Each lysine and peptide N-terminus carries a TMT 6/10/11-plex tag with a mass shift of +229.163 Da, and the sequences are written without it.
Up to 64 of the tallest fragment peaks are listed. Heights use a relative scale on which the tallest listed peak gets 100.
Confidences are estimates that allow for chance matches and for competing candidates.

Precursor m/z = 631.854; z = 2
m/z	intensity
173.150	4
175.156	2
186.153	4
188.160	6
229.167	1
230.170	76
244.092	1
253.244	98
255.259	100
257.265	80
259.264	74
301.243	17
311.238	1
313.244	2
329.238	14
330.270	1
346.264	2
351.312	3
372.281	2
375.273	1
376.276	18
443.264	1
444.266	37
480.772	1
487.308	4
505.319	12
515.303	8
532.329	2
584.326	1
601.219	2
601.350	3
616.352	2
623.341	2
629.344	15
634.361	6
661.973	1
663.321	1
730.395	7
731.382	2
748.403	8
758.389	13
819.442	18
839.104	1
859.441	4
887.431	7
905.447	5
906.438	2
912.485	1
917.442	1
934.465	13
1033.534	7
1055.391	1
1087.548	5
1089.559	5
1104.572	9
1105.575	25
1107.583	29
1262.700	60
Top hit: VDANEEK
Match probability: 99%
Modifications: only the fixed ones
Bonds covered: 6 of 6
From protein: Protein disulfide-isomerase (KIW84_052612, A0A9D4WP68)
Species: Pisum sativum
Order not shown by the fragments: none
Annotation: y1+ +K 376.276 | y2+ +E 505.319 | y3+ +E 634.361 | y4+ +N 748.403 | y5+ +A 819.442 | y6+ +D 934.465 | b1+ +V 329.238 | b2+ +D 444.266 | b3+ +A 515.303 | b4+ +N 629.344 | b5+ +E 758.389 | b6+ +E 887.431 | y3-H2O+ 616.352 | y4-H2O+ 730.395 | y4-NH3+ 731.382 | y6-NH3+ 917.442 | a1+ 301.243 | a3+ 487.308 | a4+ 601.350 | a6+ 859.441 | parent-NH3++ 623.341 | parent+ 1262.700 | cleaved tag 230.170

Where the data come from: Species of origin: Lathyrus oleraceus subsp. oleraceus. Recorded for this sample: material: seed protein isolate. Digestion enzyme: trypsin. Measurements were performed with Q Exactive as the instrument.